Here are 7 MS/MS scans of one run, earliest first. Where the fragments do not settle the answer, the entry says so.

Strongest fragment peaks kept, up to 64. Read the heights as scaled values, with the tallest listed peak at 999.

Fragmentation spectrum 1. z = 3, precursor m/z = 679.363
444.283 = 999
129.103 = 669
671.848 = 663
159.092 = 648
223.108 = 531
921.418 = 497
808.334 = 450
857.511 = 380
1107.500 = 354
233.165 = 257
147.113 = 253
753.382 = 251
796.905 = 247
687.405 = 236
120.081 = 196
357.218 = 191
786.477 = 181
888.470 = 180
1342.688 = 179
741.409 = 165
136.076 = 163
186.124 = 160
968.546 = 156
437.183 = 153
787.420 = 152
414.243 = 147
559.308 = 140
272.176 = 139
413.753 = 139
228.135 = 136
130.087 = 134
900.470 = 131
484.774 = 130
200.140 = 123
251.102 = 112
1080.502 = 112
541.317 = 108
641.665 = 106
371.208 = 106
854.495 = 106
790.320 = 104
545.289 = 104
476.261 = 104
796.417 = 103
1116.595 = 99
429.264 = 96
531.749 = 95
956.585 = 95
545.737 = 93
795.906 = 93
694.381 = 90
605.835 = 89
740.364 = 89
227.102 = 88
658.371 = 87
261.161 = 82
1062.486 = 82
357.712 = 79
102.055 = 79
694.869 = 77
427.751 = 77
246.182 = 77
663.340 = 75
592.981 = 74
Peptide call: LFGKW[Oxidation]DSETVAVKDPSLK (confidence 90%)
Formula: C93H146N22O29
Protein match: Small ribosomal subunit protein uS7 (rps7, Q6LXI3)
Taxon: Methanococcus maripaludis
Assignments:
| m/z | ion |
|---|---|
| 102.055 | imm(E) |
| 120.081 | imm(F) |
| 129.103 | y1-H2O |
| 130.087 | y1-NH3 |
| 147.113 | y1 |
| 159.092 | imm(W) |
| 233.165 | a2 |
| 261.161 | b2 |
| 429.264 | y8(2+) |
| 444.283 | y4 |
| 531.749 | b9-H2O(2+) |
| 559.308 | y5 |
| 641.665 | y17(3+) |
| 687.405 | y6 |
| 694.869 | y13(2+) |
| 786.477 | y7 |
| 795.906 | y14(2+) |
| 796.905 | b14(2+) |
| 857.511 | y8 |
| 888.470 | y16(2+) |
| 956.585 | y9 |
| 1062.486 | b9-H2O |
| 1080.502 | b9 |

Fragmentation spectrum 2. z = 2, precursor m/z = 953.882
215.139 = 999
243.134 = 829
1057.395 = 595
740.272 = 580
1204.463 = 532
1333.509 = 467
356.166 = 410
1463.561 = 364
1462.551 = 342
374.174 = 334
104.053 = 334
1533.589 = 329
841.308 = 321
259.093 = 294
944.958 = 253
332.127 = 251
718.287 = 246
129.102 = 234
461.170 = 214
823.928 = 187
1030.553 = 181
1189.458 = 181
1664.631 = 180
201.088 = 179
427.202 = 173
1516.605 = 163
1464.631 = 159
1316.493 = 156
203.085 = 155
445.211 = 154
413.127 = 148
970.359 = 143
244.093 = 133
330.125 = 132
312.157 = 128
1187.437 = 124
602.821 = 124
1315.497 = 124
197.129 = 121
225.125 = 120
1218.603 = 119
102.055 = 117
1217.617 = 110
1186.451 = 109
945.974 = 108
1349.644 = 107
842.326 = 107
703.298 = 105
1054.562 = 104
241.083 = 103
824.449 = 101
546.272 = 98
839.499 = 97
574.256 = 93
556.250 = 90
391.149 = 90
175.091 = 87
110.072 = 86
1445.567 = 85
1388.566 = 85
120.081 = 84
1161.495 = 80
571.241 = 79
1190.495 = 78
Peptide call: EIMAEEFSETPTENEE, carrying a sodium ion in place of a proton (+21.982 Da) at an undetermined site (confidence 90%)
Protein match: CBS domain-containing protein (MMP1016, Q6LYH5)
Taxon: Methanococcus maripaludis
Assignments:
| m/z | ion |
|---|---|
| 102.055 | a1 |
| 104.053 | imm(M) |
| 120.081 | imm(F) |
| 175.091 | int. MA-CO |
| 201.088 | int. AE |
| 203.085 | int. MA |
| 215.139 | a2 |
| 225.125 | b2-H2O |
| 243.134 | b2 |
| 244.093 | int. NE |
| 259.093 | y2-H2O |
| 332.127 | int. MAE |
| 356.166 | b3-H2O |
| 374.174 | b3 |
| 391.149 | y3 |
| 427.202 | b4-H2O |
| 445.211 | b4 |
| 461.170 | int. MAEE |
| 556.250 | b5-H2O |
| 574.256 | b5 |
| 703.298 | b6 |
| 740.272 | y6 |
| 970.359 | y8 |
| 1057.395 | y9 |
| 1186.451 | y10-H2O |
| 1187.437 | y10-NH3 |
| 1204.463 | y10 |
| 1315.497 | y11-H2O |
| 1316.493 | y11-NH3 |
| 1333.509 | y11 |
| 1462.551 | y12 |
| 1463.561 | y12 iso1 |
| 1516.605 | b13 |
| 1533.589 | y13 |
| 1664.631 | y14 |

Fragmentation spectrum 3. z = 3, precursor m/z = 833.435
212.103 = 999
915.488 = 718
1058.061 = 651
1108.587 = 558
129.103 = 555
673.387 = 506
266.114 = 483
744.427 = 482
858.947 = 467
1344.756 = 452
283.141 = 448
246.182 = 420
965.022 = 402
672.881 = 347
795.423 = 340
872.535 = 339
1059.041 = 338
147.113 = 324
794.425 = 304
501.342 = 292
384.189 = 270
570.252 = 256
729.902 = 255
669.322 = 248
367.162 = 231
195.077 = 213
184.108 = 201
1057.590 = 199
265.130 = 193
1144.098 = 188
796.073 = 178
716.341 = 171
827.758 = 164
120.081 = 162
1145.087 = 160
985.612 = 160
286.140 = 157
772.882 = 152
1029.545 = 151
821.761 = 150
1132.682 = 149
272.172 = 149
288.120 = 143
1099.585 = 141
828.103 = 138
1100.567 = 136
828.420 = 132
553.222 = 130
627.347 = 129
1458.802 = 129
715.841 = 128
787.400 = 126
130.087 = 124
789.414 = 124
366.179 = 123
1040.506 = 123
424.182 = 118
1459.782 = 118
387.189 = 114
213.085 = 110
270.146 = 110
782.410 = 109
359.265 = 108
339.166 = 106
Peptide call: NPATGEVLEENPDFLKAGDAAIVK (confidence 99%)
Formula: C110H176N28O38
Protein match: Elongation factor 1-alpha (tuf, Q6LXI1)
Taxon: Methanococcus maripaludis
Cleavage: one end was not made by the enzyme
Assignments:
| m/z | ion |
|---|---|
| 120.081 | imm(F) |
| 129.103 | y1-H2O |
| 130.087 | y1-NH3 |
| 147.113 | y1 |
| 184.108 | a2 |
| 195.077 | b2-NH3 |
| 212.103 | b2 |
| 246.182 | y2 |
| 265.130 | b3-H2O |
| 266.114 | b3-NH3 |
| 270.146 | int. PAT |
| 283.141 | b3 |
| 286.140 | int. GEV |
| 288.120 | int. TGE |
| 359.265 | y3 |
| 366.179 | b4-H2O |
| 367.162 | b4-NH3 |
| 384.189 | b4 |
| 387.189 | int. TGEV |
| 424.182 | b5-NH3 |
| 501.342 | y5 |
| 553.222 | b6-NH3 |
| 570.252 | b6 |
| 669.322 | b7 |
| 672.881 | y13(2+) |
| 673.387 | y7 |
| 729.902 | y14(2+) |
| 744.427 | y8 |
| 782.410 | b8 |
| 794.425 | y15(2+) |
| 795.423 | y23(3+) |
| 827.758 | precursor-NH3(3+) |
| 858.947 | y16(2+) |
| 915.488 | y17(2+) |
| 965.022 | y18(2+) |
| 985.612 | y10 |
| 1029.545 | y19(2+) |
| 1058.061 | y20(2+) |
| 1108.587 | y21(2+) |
| 1132.682 | y11 |
| 1144.098 | y22(2+) |
| 1344.756 | y13 |
| 1458.802 | y14 |

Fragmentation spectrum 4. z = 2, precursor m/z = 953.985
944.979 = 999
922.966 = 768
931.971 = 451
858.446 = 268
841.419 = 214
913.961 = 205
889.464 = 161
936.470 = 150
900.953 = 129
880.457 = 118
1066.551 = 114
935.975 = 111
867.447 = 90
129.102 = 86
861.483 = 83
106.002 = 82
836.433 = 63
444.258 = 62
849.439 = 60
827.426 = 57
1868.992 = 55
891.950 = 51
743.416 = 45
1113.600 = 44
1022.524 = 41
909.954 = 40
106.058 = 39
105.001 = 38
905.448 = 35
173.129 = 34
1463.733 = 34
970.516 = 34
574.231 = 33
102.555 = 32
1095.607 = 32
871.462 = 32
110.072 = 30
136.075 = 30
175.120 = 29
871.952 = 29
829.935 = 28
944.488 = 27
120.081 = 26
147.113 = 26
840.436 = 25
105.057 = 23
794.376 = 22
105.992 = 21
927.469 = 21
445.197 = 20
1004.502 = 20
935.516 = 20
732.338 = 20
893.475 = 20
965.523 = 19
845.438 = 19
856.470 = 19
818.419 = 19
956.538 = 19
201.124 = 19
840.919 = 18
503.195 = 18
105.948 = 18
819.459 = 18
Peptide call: not identified

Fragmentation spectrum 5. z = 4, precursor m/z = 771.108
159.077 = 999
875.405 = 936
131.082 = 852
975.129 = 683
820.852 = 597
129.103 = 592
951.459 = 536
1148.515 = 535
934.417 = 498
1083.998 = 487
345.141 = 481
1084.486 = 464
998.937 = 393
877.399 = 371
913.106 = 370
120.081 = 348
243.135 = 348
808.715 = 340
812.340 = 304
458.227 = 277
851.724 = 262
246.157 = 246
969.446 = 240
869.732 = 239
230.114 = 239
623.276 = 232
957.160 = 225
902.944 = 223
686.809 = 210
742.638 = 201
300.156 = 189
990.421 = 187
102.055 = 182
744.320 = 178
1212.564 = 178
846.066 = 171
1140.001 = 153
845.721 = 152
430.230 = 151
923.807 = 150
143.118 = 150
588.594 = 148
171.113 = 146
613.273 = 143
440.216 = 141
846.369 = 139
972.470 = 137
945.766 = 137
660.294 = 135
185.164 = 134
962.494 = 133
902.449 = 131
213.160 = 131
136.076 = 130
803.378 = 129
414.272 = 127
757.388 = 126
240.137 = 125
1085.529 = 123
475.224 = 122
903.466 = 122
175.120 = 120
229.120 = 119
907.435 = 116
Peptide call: SAADLAEKEGLENIH[Oxidation]DFFEESSRDEAR (confidence 90%)
Formula: C129H197N37O51
Protein match: Rubrerythrin (MMP1136, Q6LY55)
Taxon: Methanococcus maripaludis
Assignments:
| m/z | ion |
|---|---|
| 102.055 | imm(E) |
| 120.081 | imm(F) |
| 131.082 | a2 |
| 143.118 | int. GL-CO |
| 159.077 | b2 |
| 171.113 | int. GL |
| 175.120 | y1 |
| 229.120 | int. DL |
| 230.114 | b3 |
| 243.135 | int. LE |
| 246.157 | y2 |
| 300.156 | int. ADL |
| 345.141 | b4 |
| 430.230 | a5 |
| 440.216 | b5-H2O |
| 458.227 | b5 |
| 475.224 | y8(2+) |
| 613.273 | y10(2+) |
| 623.276 | y15(3+) |
| 686.809 | y11(2+) |
| 744.320 | y12(2+) |
| 803.378 | y7-NH3 |
| 808.715 | y20(3+) |
| 812.340 | y13-NH3(2+) |
| 820.852 | y13(2+) |
| 851.724 | y21(3+) |
| 875.405 | y22(3+) |
| 877.399 | y14(2+) |
| 913.106 | y23(3+) |
| 934.417 | y15(2+) |
| 972.470 | b10 |
| 975.129 | y25(3+) |
| 990.421 | y16-NH3(2+) |
| 998.937 | y16(2+) |
| 1083.998 | y18(2+) |
| 1085.529 | b11 |
| 1140.001 | y19-NH3(2+) |
| 1148.515 | y19(2+) |
| 1212.564 | y20(2+) |

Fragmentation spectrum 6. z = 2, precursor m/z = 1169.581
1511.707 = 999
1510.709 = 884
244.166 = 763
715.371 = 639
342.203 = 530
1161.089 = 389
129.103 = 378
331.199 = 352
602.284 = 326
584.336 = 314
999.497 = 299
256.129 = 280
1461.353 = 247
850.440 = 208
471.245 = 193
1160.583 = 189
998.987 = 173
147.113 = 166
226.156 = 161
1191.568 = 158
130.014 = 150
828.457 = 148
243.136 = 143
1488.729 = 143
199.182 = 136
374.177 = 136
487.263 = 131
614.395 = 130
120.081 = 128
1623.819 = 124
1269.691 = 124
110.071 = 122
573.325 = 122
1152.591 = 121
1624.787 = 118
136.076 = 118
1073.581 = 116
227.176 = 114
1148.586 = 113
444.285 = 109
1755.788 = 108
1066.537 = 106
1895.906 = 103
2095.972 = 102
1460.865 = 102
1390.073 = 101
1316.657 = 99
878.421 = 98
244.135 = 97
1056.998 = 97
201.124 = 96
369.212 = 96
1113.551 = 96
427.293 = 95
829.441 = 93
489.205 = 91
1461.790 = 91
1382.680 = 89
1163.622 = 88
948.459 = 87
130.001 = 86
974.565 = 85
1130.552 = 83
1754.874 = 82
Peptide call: ILDIEMIPENGFELEELSPK plus a sodium ion in place of a proton (+21.982 Da), site not determined (confidence 90%)
Protein match: S-adenosylmethionine synthase (mat, P0CW63)
Taxon: Methanococcus maripaludis
Assignments:
| m/z | ion |
|---|---|
| 120.081 | imm(F) |
| 129.103 | y1-H2O |
| 147.113 | y1 |
| 199.182 | a2 |
| 201.124 | int. LS |
| 226.156 | y2-H2O |
| 227.176 | b2 |
| 243.136 | int. IE |
| 244.166 | y2 |
| 331.199 | y3 |
| 342.203 | b3 |
| 374.177 | int. IEM |
| 444.285 | y4 |
| 471.245 | int. LDIE |
| 487.263 | int. IEMI |
| 489.205 | int. DIEM |
| 573.325 | y5 |
| 584.336 | b5 |
| 715.371 | b6 |
| 828.457 | b7 |
| 998.987 | y17(2+) |
| 999.497 | y17(2+) iso1 |
| 1148.586 | y10 |
| 1160.583 | precursor-H2O(2+) |
| 1161.089 | precursor-H2O(2+) iso1 |
| 1510.709 | y13 |
| 1511.707 | y13 iso1 |

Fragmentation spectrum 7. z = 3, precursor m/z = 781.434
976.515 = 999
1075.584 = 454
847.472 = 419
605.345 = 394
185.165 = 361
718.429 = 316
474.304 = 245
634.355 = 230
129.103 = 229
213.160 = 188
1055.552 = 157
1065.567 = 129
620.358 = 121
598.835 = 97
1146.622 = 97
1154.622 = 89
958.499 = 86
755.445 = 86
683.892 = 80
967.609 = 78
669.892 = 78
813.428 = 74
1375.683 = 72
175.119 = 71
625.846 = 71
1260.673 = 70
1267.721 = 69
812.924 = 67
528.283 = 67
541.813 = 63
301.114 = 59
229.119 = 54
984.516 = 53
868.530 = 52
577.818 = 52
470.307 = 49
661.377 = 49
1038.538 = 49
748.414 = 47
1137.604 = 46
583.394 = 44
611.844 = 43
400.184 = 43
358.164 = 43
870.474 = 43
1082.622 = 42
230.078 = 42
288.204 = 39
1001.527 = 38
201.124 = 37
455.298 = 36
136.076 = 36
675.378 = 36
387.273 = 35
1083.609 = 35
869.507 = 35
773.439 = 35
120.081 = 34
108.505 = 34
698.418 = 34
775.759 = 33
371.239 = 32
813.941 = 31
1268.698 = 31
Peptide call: IVKNKN[Deamidated]GLVDNAVEELMSVLR (confidence 98%)
Formula: C101H176N28O33S
Protein match: Adenylate kinase (adkA, Q6LYG0)
Taxon: Methanococcus maripaludis
Assignments:
| m/z | ion |
|---|---|
| 175.119 | y1 |
| 185.165 | a2 |
| 201.124 | int. VE-CO |
| 213.160 | b2 |
| 229.119 | int. VE |
| 230.078 | int. DN |
| 288.204 | y2 |
| 301.114 | int. DNA |
| 358.164 | int. VEE |
| 371.239 | int. KNK |
| 387.273 | y3 |
| 400.184 | int. VDNA |
| 455.298 | b4 |
| 470.307 | int. VKNK |
| 474.304 | y4 |
| 541.813 | b10(2+) |
| 583.394 | b5 |
| 598.835 | b11(2+) |
| 605.345 | y5 |
| 625.846 | b12-NH3(2+) |
| 634.355 | b12(2+) |
| 675.378 | b13-NH3(2+) |
| 683.892 | b13(2+) |
| 698.418 | b6 |
| 718.429 | y6 |
| 748.414 | b14(2+) |
| 755.445 | b7 |
| 775.759 | precursor-NH3(3+) |
| 812.924 | b15(2+) |
| 813.428 | b15(2+) iso1 |
| 813.941 | y15-H2O(2+) |
| 847.472 | y7 |
| 868.530 | b8 |
| 958.499 | y8-H2O |
| 976.515 | y8 |
| 1001.527 | y18(2+) |
| 1065.567 | y19(2+) |
| 1075.584 | y9 |
| 1082.622 | b10 |
| 1146.622 | y10 |
| 1260.673 | y11 |
| 1375.683 | y12 |

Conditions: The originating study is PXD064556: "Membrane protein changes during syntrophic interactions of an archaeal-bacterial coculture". Species listed for the study: Nitratidesulfovibrio vulgaris str. Hildenborough and Methanococcus maripaludis S2. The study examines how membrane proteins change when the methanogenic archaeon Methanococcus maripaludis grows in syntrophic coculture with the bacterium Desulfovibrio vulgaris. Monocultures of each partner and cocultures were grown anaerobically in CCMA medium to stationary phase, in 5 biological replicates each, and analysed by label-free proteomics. Proteins were subjected to digestion with trypsin. Peptides were fragmented with HCD and the spectra were recorded on Orbitrap Exploris 480.